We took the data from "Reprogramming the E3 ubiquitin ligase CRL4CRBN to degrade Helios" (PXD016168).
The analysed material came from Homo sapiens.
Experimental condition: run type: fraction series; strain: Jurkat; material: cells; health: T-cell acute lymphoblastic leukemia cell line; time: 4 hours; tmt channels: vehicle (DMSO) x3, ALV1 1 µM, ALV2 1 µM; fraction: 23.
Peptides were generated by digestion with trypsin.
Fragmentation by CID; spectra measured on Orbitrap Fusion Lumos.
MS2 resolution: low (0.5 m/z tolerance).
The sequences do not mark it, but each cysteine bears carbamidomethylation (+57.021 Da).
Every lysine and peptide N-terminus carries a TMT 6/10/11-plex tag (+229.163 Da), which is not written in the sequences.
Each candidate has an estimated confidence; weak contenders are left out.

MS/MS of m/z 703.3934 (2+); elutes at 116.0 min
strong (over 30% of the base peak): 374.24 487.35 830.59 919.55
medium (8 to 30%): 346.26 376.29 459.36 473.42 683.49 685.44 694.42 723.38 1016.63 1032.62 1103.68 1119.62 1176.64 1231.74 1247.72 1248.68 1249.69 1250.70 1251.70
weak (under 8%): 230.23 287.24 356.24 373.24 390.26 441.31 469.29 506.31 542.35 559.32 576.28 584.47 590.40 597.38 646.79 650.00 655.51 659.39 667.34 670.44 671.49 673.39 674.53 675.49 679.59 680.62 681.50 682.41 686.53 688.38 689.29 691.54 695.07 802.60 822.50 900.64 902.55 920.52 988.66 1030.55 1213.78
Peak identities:
- 390.26: y3 +SQR
- 576.28: y4 +W
- 723.38: y5 +F
- 822.50: y6 +V
- 919.55: y7 +P
- 1032.62: y8 +I
- 1119.62: y9 +S
- 287.24: b1 +G
- 374.24: b2 +S
- 487.35: b3 +I
- 584.47: b4 +P
- 683.49: b5 +V
- 830.59: b6 +F
- 1016.63: b7 +W
- 1103.68: b8 +S
- 1231.74: b9 +Q
- 373.24: y3-17
- 559.32: y4-17
- 902.55: y7-17
- 356.24: b2-18
- 469.29: b3-18
- 1213.78: b9-18
- 346.26: a2
- 459.36: a3
- 655.51: a5
- 802.60: a6
- 988.66: a7
- 694.42: p-18^2
- 920.52: y7 13C
Interpretation: GSIPVFWSQR (99%)
Molecular formula: C63[13C]4H101N16[15N]O16
Source protein: Phosphatidylinositol-3-phosphatase SAC1 (SACM1L, Q9NTJ5)
Organism: Homo sapiens
Measured neutral mass: 1404.772 Da